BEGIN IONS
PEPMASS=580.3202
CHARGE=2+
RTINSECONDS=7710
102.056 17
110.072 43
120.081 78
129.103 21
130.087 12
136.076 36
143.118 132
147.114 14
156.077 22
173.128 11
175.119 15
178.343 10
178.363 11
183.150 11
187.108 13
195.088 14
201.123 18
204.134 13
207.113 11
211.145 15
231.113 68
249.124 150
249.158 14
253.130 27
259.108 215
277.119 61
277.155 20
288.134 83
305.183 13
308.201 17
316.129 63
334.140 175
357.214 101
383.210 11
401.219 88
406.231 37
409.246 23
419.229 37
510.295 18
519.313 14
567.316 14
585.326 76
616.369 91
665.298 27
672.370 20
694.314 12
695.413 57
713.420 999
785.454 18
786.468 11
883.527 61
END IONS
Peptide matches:
#1 EFGIPPLTTGK	very strong
Modified residues: none
Monoisotopic mass: 1158.6285 Da
Precursor mass error: -2.3 ppm
Explained intensity: 73%
Measured neutral mass: 1158.626 Da
Matched peaks: {"713.420": "y7", "259.108": "b2-H2O", "334.140": "b3", "249.124": "a2", "357.214": "y7++", "616.369": "y6", "120.081": "Imm-F", "316.129": "b3-H2O", "277.119": "b2", "883.527": "y9", "695.413": "y7-H2O", "406.231": "y4", "409.246": "int. PPLT", "129.103": "y1-H2O", "510.295": "int. PPLTT", "102.056": "a1", "211.145": "int. IP", "147.114": "y1", "567.316": "int. PPLTTG", "519.313": "y5", "204.134": "y2", "187.108": "y2-NH3", "305.183": "y3", "130.087": "y1-NH3", "183.150": "int. IP-CO"}

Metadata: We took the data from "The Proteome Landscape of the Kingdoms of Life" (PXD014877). Sample conditions: organism: Gallus gallus; fraction: high-pH fraction 7. Enzymatic digestion was performed using trypsin. Instrument: Q Exactive, HCD.